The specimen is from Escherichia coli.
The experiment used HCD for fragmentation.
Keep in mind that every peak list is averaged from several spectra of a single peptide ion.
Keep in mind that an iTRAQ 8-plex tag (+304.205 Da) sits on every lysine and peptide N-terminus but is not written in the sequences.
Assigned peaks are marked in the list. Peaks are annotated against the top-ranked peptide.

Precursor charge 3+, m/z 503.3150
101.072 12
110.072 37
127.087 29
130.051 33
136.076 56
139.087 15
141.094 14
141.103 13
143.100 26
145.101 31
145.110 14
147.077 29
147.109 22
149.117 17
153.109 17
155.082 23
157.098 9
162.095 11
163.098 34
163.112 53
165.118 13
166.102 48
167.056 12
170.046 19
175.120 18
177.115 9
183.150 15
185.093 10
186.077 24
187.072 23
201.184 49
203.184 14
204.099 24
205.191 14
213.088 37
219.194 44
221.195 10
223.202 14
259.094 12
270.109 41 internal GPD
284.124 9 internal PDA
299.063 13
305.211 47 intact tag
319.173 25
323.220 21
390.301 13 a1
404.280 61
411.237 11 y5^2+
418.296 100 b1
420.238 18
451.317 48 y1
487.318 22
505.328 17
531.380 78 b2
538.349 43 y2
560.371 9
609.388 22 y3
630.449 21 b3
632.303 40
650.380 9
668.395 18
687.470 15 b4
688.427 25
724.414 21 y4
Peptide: ILVGPDASK
Confidence: near certain, 99%
Competing matches: nothing close
PTMs: only the fixed ones | Chemical formula: C54[13C]14H118N16[15N]2O19 | Calculated mass: 1506.9231 Da | Intensity explained: 28% | Organism: Escherichia coli